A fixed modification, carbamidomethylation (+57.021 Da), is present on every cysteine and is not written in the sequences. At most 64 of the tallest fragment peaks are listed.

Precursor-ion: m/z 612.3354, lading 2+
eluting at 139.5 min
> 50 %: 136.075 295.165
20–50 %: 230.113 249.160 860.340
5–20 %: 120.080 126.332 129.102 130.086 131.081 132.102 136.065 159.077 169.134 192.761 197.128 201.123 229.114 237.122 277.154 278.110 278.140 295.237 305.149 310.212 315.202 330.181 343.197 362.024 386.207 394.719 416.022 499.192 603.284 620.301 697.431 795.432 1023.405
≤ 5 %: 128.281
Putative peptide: SAAIYNPVIYI, 99%
Modified residues: none
Monoisotopic mass: 1222.6598 Da
Intensity explained: 51%
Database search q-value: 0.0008
Organism: Homo sapiens
Peptide ends: one end was not made by the enzyme
Stretches of unproven order: S1-A2, Y5-N6, P7-I9
Peaks accounted for: 131.081 (a2+), 132.102 (y1+), 136.075 (imm. Y), 159.077 (b2+), 169.134 (internal PV-CO), 197.128 (internal PV), 230.113 (b3+), 277.154 (y2-H2O+), 295.165 (y2+), 310.212 (internal PVI), 315.202 (a4+), 343.197 (b4+), 620.301 (b6+)

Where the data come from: Sample organism: Homo sapiens. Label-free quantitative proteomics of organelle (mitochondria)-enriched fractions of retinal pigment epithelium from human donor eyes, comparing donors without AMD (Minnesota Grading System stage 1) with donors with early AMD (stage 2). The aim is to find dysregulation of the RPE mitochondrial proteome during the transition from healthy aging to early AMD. Sample details: material: retinal pigment epithelium, organelle-enriched fraction; clinical group: early AMD (Minnesota Grading System stage 2). The peptides result from digestion with trypsin. Acquisition instrument: Orbitrap Fusion Lumos.